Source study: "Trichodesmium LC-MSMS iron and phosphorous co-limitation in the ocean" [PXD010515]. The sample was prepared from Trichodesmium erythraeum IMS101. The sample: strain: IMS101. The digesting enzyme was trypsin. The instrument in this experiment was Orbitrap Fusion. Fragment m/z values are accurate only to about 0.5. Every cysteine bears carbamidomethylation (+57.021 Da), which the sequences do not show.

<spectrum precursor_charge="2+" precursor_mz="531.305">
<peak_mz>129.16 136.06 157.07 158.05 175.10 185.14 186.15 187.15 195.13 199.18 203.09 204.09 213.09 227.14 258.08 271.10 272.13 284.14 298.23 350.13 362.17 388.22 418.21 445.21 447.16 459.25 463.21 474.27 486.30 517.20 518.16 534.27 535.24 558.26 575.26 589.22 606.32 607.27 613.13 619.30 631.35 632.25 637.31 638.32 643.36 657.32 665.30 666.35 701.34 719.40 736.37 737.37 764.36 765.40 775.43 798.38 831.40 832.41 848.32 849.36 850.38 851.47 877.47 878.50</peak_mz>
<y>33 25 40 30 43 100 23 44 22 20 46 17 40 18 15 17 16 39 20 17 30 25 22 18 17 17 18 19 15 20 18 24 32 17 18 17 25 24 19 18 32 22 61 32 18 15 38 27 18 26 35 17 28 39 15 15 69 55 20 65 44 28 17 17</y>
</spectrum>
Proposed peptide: ALLVMATGTGK (very high)
Formula: C46H84N12O14S; Monoisotopic mass: 1060.5951 Da; Explained intensity: 22%; Backbone bonds with an ion: 6 of 10
Annotated peaks: 129.16 (y1-H2O), 157.07 (a2), 185.14 (b2), 298.23 (b3), 362.17 (y4), 445.21 (y5-H2O), 463.21 (y5), 517.20 (y6-NH3), 534.27 (y6), 665.30 (y7), 764.36 (y8), 877.47 (y9)